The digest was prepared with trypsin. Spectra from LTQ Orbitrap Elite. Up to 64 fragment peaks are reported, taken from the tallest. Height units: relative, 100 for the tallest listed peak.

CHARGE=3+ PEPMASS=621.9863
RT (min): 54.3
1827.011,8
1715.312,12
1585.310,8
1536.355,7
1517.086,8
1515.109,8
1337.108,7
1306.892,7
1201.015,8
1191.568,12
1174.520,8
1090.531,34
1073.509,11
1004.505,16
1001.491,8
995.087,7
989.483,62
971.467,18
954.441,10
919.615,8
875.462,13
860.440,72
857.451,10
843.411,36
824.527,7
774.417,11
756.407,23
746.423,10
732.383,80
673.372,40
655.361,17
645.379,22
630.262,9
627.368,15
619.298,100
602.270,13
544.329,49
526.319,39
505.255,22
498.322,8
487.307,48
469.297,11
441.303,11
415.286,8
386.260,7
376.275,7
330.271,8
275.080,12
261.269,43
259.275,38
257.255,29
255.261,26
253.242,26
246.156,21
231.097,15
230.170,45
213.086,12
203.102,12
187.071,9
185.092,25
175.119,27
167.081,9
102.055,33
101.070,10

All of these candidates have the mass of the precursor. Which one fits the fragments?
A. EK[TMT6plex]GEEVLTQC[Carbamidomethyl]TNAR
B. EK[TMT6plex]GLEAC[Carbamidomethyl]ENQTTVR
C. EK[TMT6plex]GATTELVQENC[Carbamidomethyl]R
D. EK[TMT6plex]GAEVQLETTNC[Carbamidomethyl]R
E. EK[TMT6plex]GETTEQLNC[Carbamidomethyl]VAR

It is E, EK[TMT6plex]GETTEQLNC[Carbamidomethyl]VAR. b and y ions matched to peaks: 6 for A, 3 for B, 3 for C, 3 for D and 15 for E.

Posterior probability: 99%
Labelled peaks: y_5 at 619.298; y_6 at 732.383; y_7 at 860.440; y_8 at 989.483; b_3 at 544.329; b_2 at 487.307; cleaved tag at 230.170; b_4 at 673.372; b_3-H2O at 526.319; y_7-NH3 at 843.411; y_9 at 1090.531; a_1 at 102.055; y_1 at 175.119; TT-H2O internal at 185.092; b_5-H2O at 756.407; y_4 at 505.255; a_4 at 645.379; y_2 at 246.156; y_8-H2O at 971.467; b_4-H2O at 655.361; b_7 at 1004.505; ET internal at 231.097; b_6 at 875.462; y_5-NH3 at 602.270; ET-H2O internal at 213.086; NC[Carbamidomethyl] internal at 275.080; y_10 at 1191.568; TT internal at 203.102; b_2-H2O at 469.297; y_9-NH3 at 1073.509; b_5 at 774.417; b_6-H2O at 857.451; a_5 at 746.423; immonium Q at 101.070; GE internal at 187.071; K[TMT6plex]G internal at 415.286